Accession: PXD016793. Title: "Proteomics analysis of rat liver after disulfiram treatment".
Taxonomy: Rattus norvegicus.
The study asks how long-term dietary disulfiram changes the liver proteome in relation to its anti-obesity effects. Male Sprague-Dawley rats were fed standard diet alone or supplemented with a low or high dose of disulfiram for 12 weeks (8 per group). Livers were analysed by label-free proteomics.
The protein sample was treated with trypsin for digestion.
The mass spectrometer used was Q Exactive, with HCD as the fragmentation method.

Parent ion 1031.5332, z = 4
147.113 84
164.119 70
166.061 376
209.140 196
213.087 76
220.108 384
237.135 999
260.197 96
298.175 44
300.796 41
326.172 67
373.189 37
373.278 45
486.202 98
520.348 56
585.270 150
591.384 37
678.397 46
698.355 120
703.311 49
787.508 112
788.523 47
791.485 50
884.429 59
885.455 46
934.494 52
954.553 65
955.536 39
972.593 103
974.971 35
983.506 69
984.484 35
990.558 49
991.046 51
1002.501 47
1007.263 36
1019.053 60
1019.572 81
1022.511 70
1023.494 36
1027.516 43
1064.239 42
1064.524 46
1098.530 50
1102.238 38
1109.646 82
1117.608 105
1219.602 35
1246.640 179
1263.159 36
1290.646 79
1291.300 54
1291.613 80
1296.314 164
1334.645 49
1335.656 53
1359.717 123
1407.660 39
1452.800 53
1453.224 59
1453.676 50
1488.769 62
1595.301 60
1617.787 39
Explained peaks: 147.11 y1, 260.20 y2, 373.28 y3, 520.35 y4, 591.38 y5, 787.51 y7, 972.59 y9, 1109.65 y10, 990.56 y19++, 1359.72 y25++, 1595.30 y29++, 1296.31 y35+++, 237.14 b2, 934.49 b8, 1334.65 b11, 1219.60 b21-NH3++, 209.14 a2, 213.09 PD internal, 326.17 PDL internal, 373.19 LC[+57.0215]V internal, 486.20 PDLC[+57.0215] internal, 585.27 PDLC[+57.0215]V internal, 698.36 PDLC[+57.0215]VI internal, 1335.66 b11 iso1
Putative peptide: VHPDLC[+57.0215]VIWVDAH[+57.0215]TDINTPLTTSSGNLHGQPVAFLLK
Confidence: very low, 35%
Lower-ranked matches: another sequence or form [moderate, 65%]
Precursor neutral mass: 4122.104 Da